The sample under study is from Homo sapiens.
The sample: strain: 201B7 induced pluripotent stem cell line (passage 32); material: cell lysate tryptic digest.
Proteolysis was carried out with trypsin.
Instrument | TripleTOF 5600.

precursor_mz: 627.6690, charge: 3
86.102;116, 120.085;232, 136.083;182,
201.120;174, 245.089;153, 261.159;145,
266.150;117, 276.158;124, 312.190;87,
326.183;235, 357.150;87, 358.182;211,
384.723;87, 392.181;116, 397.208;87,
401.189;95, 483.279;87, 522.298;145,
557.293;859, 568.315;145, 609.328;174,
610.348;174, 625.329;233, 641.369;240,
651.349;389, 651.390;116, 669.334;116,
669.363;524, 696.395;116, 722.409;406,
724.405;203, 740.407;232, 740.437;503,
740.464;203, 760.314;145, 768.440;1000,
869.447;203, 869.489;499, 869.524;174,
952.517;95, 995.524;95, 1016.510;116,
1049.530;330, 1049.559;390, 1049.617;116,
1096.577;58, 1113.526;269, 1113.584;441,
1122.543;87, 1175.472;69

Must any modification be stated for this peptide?
Affirmative: oxidation on M9.

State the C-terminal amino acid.
R = arginine.

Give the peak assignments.
201.12 is internal TV, 261.16 is internal FL, 312.19 is internal PLT, 326.18 is b6-H2O++, 358.18 is b3, 384.72 is b7++, 522.30 is y4, 557.29 is y9++, 568.32 is b5, 609.33 is y5, 641.37 is a6, 651.35 is b6-H2O, 669.36 is b6, 722.41 is y6, 740.44 is a7, 768.44 is b7, 869.49 is y7, 952.52 is y8-CH4SO, 1016.51 is y8, 1113.58 is y9

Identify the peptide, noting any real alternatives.
RNSPLTVPM[Oxidation]FLSLFSR (prob. 0.99)